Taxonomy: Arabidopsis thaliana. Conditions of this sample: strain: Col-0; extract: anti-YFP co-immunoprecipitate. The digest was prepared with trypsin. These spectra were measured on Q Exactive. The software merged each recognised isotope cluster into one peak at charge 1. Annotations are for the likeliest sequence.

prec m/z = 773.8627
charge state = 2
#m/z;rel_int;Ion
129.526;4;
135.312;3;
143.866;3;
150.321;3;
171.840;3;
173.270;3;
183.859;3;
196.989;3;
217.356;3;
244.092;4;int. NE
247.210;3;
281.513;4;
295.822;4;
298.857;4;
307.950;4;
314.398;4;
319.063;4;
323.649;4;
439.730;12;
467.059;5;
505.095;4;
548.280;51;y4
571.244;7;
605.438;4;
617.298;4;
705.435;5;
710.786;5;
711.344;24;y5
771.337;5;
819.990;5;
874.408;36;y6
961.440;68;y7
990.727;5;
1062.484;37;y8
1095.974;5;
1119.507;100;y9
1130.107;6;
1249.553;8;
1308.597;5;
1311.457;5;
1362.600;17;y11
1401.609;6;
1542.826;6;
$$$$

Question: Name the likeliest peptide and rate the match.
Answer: LANEGTSYYPFER (prob. 0.99)

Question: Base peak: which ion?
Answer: The peak at m/z 1119.507 is y9: the last 9 residues (GTSYYPFER), charge 1+.

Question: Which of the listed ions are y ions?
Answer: y4, y5, y6, y7, y8, y9 and y11.

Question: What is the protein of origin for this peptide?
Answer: Uncharacterized protein (AXX17_At5g17630, A0A178UIN7), residues 520 to 532; number of other genes with the same peptide: 4.

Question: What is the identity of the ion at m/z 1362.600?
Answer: The signal at m/z 1362.600 is annotated y11: the last 11 residues (NEGTSYYPFER), charge 1+.